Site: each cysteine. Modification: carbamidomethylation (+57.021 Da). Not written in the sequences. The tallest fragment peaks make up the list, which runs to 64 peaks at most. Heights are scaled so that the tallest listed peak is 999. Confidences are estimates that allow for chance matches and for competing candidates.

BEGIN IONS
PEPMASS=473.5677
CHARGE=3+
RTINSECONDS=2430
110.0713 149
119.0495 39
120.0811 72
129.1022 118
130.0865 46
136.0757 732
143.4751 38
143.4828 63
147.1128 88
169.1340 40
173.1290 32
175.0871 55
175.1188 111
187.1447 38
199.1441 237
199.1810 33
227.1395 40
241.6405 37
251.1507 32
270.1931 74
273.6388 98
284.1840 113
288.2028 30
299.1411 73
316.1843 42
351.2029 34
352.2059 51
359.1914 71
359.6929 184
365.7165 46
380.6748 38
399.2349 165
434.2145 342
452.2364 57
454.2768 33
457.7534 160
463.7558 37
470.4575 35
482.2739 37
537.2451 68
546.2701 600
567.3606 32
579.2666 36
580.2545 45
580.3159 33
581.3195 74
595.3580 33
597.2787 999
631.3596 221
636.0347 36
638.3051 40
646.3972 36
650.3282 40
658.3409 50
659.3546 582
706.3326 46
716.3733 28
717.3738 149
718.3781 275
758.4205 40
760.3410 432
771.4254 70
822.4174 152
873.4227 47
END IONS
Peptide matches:
  RLEM[Oxidation]IYYGW[Oxidation]R (prob. 75%)
What each peak is: 175.1188 is y1; 434.2145 is y3; 597.2787 is y4; 299.1411 is y4++; 760.3410 is y5; 380.6748 is y5++; 873.4227 is y6; 270.1931 is b2; 399.2349 is b3; 546.2701 is b4; 273.6388 is b4++; 659.3546 is b5; 822.4174 is b6; 579.2666 is y4-H2O; 580.2545 is y4-NH3; 482.2739 is b4-CH4SO; 595.3580 is b5-CH4SO; 758.4205 is b6-CH4SO; 631.3596 is a5; 452.2364 is p-CH4SO+++; 136.0757 is Y immonium

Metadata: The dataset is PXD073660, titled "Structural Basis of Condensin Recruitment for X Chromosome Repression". Derived from Caenorhabditis elegans. Experimental condition: treatment: BS3 cross-linking; dose: 0.5 mM BS3; extract: in-gel trypsin digest of cross-linked bands. Protease for the digest: trypsin. The spectra were recorded on Orbitrap Ascend.